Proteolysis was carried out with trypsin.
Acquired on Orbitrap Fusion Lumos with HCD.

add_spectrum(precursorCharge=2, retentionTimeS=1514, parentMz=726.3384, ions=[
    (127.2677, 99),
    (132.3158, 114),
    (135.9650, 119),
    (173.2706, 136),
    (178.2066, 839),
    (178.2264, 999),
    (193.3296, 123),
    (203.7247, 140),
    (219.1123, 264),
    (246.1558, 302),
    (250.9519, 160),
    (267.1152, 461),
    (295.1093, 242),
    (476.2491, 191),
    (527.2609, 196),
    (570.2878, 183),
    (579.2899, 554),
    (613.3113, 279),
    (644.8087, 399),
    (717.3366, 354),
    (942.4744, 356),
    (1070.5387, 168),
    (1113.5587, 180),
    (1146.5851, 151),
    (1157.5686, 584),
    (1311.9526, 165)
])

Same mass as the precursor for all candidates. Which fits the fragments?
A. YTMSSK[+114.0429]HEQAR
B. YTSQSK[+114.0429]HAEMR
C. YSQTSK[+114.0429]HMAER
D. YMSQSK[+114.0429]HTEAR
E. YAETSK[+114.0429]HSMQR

Option D: YMSQSK[+114.0429]HTEAR.

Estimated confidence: very high
Matched peaks: y2+ 246.1558 | a2+ 267.1152 | b2+ 295.1093 | y4+ 476.2491 | y8-NH3++ 527.2609 | y9-H2O++ 570.2878 | y9++ 579.2899 | y5+ 613.3113 | y10++ 644.8087 | precursor-H2O++ 717.3366 | y7+ 942.4744 | y8+ 1070.5387 | y9+ 1157.5686